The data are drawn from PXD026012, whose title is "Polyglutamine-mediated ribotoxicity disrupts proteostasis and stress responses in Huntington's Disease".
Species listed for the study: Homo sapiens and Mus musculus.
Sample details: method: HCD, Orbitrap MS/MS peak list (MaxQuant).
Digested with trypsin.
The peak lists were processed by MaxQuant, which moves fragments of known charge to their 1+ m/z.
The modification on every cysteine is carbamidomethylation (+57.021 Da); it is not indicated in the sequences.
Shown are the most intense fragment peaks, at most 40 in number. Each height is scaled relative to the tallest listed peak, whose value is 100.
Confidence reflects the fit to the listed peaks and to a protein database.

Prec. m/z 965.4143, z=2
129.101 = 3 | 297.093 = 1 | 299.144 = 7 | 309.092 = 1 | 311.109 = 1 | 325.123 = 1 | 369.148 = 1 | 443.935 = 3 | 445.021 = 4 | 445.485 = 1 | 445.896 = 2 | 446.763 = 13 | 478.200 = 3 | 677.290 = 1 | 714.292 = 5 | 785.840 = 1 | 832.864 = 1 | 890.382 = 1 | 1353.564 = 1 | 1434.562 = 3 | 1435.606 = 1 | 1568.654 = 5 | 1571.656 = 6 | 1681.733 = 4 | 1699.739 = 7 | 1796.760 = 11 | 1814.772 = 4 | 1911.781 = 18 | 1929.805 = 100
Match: DDKHGSYENAVHSGALDD (90%)
PTMs: none; Chemical formula: C79H116N24O33; Monoisotopic mass: 1928.8137 Da; Error: +0.2 ppm; Explained intensity: 70%; Cleavages seen: 8 of 17; From protein: T-complex protein 1 subunit alpha (Tcp1, P11983); Residues: 539-556
Peak labels: 714.292 [y7] | 1571.656 [y15] | 1699.739 [y16] | 1814.772 [y17] | 1353.564 [b12] | 677.290 [b12++] | 1568.654 [b15] | 1681.733 [b16] | 1796.760 [b17] | 478.200 [b4-H2O] | 832.864 [b16-NH3++] | 1929.805 [parent]